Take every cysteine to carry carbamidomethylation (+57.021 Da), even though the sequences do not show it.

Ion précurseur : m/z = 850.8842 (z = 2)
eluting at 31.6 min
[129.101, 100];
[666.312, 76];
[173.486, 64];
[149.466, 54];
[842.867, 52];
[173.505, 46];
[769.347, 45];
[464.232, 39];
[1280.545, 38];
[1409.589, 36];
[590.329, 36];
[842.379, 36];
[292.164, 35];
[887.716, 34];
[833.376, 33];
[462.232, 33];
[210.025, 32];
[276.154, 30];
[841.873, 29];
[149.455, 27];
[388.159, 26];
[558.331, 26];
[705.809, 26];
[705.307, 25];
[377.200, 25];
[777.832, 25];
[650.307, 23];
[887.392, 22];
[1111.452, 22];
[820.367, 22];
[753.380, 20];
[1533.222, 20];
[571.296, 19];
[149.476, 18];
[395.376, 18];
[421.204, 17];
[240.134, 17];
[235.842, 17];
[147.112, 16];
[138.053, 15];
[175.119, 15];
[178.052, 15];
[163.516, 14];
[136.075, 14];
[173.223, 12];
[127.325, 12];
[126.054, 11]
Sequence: YKENSQMDDKWEK (firm)
Intensity explained: 42%
Cleavages seen: 8 of 12
Precursor neutral mass: 1699.754 Da
Peak labels: 129.10 [y1-H2O+], 136.08 [imm Y], 147.11 [y1+], 276.15 [y2+], 292.16 [b2+], 421.20 [b3+], 462.23 [y3+], 590.33 [y4+], 705.31 [y11++], 705.81 [y11++ isotope], 769.35 [y12++], 777.83 [b12++], 820.37 [y6+], 841.87 [p-H2O++], 842.38 [p-NH3++], 1111.45 [b9+], 1280.55 [y10+], 1409.59 [y11+]

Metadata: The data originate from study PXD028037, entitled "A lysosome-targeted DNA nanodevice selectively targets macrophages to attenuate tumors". Origin (species): Mus musculus. Digest: trypsin. For these measurements the instrument was Orbitrap Fusion Lumos and fragmentation was done by HCD.